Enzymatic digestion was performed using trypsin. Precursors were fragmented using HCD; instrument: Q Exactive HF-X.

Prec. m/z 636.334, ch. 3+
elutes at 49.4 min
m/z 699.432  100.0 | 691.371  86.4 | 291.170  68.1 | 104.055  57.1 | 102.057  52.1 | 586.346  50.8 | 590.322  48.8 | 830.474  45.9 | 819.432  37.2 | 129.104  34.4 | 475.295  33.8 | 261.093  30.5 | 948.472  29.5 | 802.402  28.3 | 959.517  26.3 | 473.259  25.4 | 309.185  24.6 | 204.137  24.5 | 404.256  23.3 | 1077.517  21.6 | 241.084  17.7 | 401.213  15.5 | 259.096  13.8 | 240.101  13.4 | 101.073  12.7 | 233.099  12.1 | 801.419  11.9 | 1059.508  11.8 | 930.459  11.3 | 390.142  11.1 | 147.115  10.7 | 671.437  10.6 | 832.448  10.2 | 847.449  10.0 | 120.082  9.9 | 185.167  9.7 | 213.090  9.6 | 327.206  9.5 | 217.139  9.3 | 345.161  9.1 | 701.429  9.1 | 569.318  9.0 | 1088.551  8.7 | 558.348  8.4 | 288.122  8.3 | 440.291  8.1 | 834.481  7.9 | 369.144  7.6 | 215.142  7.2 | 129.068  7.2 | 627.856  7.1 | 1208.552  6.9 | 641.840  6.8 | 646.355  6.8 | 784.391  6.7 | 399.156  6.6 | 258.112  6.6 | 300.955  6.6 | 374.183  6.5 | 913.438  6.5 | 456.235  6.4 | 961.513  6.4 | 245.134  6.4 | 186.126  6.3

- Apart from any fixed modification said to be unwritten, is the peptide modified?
  No modifications to list.

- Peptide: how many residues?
  Residues: 17.

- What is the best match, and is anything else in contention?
  KMNVLLMEEQTDALSGK (99%)

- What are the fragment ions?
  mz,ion
147.115,y1
204.137,y2
291.170,y3
404.256,y4
475.295,y5
590.322,y6
691.371,y7
819.432,y8
948.472,y9
1077.517,y10
1208.552,y11
473.259,b4
586.346,b5
699.432,b6
830.474,b7
959.517,b8
129.104,y1-H2O
186.126,y2-H2O
801.419,y8-H2O
802.402,y8-NH3
401.213,y8-H2O^2
930.459,y9-H2O
1059.508,y10-H2O
456.235,b4-NH3
569.318,b5-NH3
558.348,a5
671.437,a6
217.139,LM-CO internal
233.099,ME-CO internal
240.101,EQ-H2O internal
241.084,EE-H2O internal
245.134,LM internal
258.112,EQ internal
259.096,EE internal
261.093,ME internal
288.122,TDA internal
327.206,NVL internal
345.161,MNV internal
374.183,LME internal
440.291,NVLL internal
101.073,imm. Q
102.057,imm. E
104.055,imm. M